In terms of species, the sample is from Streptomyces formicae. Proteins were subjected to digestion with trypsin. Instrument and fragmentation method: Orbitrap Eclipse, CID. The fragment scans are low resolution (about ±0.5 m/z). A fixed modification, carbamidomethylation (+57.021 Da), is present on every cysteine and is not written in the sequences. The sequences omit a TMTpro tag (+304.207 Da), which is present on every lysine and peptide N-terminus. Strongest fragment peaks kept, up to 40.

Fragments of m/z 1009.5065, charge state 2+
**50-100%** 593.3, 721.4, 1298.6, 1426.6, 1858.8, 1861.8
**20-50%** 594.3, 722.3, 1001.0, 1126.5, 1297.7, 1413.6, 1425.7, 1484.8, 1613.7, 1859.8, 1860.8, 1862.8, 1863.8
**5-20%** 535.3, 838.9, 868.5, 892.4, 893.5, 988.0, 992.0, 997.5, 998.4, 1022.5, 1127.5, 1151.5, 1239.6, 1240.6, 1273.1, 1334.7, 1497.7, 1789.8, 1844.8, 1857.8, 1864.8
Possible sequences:
1) TEADFEELADAYLAR - very strong
Chemical formula: C83[13C]7H137N19[15N]2O31; Calculated mass: 2016.9965 Da; Precursor error: +1.0 ppm; Share of listed intensity explained: 31%; Organism: Streptomyces formicae; Observed mass: 2016.998 Da; Order not shown by the fragments: T1-E2, A3-D4, A9-D10, A11-R15
Ion assignments:
mz,ion
535.3,b2
593.3,y5
721.4,b4
722.3,b4 iso1
868.5,b5
892.4,y8
997.5,b6
1126.5,b7
1127.5,b7 iso1
1239.6,b8
1297.7,y11
1425.7,b10